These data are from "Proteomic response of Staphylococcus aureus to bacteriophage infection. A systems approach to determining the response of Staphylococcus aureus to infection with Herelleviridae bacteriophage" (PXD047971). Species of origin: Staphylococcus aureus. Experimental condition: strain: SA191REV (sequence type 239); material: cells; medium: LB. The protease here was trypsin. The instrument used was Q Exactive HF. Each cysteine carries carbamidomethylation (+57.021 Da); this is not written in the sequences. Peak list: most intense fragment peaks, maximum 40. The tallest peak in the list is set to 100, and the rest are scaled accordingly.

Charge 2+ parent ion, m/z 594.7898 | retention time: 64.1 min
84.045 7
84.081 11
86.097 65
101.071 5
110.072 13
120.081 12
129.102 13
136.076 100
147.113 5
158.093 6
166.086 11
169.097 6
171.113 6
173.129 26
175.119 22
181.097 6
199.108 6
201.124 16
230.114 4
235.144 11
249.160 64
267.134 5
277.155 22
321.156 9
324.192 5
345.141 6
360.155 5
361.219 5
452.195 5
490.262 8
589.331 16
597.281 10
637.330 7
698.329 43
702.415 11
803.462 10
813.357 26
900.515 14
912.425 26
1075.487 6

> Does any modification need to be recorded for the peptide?
None to report.

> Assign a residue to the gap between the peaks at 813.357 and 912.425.
A difference of 99.068 is observed; it matches valine (V), residue mass 99.068.

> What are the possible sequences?
IYVDTGAMYR, 99%

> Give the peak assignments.
y1: 175.12
y5: 597.28
y6: 698.33
y7: 813.36
y8: 912.43
y9: 1075.49
b2: 277.16
y1-NH3: 158.09
y2-NH3: 321.16
y3-NH3: 452.20
a2: 249.16
TGA internal: 230.11
DTGA internal: 345.14
imm. L/I: 86.10
imm. Y: 136.08

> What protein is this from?
Cytidylate kinase (cmk, P63805), residues 30 to 39.